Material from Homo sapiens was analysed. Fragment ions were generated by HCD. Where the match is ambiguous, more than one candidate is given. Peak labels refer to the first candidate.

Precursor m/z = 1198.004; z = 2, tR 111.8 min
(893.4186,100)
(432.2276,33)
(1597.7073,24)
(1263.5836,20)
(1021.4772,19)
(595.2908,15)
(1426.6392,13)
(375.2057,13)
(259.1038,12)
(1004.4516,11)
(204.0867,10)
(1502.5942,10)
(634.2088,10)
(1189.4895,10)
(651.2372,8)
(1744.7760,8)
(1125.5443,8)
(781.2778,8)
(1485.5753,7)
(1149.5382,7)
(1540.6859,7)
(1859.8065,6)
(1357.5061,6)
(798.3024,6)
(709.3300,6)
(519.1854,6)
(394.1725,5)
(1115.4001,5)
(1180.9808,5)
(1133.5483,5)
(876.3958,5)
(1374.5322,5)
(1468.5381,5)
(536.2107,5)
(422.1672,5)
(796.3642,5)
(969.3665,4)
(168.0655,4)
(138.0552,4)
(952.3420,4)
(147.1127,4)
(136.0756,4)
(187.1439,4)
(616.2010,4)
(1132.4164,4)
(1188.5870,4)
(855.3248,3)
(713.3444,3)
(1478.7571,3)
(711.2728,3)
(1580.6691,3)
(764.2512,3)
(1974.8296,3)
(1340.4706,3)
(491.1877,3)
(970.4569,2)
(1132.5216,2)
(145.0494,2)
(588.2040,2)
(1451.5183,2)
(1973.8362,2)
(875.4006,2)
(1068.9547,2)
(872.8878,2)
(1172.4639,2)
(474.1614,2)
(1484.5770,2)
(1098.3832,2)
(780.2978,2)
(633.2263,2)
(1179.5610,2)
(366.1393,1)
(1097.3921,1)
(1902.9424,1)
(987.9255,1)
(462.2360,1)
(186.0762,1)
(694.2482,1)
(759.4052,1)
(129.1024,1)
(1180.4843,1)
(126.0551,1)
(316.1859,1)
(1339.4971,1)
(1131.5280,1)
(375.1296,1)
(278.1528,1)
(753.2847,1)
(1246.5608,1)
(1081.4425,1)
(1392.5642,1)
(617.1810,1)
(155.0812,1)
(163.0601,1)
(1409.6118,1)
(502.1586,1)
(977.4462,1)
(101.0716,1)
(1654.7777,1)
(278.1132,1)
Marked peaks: imm Q (101.07) | y1-H2O (129.10) | imm Y (136.08) | y1 (147.11) | int GP (155.08) | b3 (259.10) | int NY (278.11) | y2 (278.15) | y3 (375.21) | a4 (394.17) | b4 (422.17) | y4 (432.23) | b5-NH3 (519.19) | b5 (536.21) | y5 (595.29) | b6-H2O (633.23) | b6-NH3 (634.21) | b6 (651.24) | y6 (709.33) | b7-H2O (780.30) | b7-NH3 (781.28) | y7 (796.36) | b7 (798.30) | b8 (855.32) | y15++ (872.89) | y8-H2O (875.40) | y8-NH3 (876.40) | y8 (893.42) | b9-NH3 (952.34) | b9 (969.37) | y9-NH3 (1004.45) | y9 (1021.48) | y18++ (1068.95) | b10-NH3 (1115.40) | y10-H2O (1131.53) | y10 (1149.54) | p-NH3++ (1189.49) | y11-NH3 (1246.56) | y11 (1263.58) | b12-NH3 (1357.51) | b12 (1374.53) | y12-NH3 (1409.61) | y12 (1426.64) | b13-H2O (1484.58) | b13-NH3 (1485.58) | b13 (1502.59) | y13 (1540.69) | y14-NH3 (1580.67) | y14 (1597.71) | y15 (1744.78) | y16 (1859.81) | y17 (1973.84) | y17 isotope (1974.83)
Peptide call: SGNYNDFGNYNQQPSNYGPMK
Confidence: 0.99
Also possible: none
Protein match: Heterogeneous nuclear ribonucleoproteins A2/B1 (HNRNPA2B1, P22626)
Neutral mass: 2393.993 Da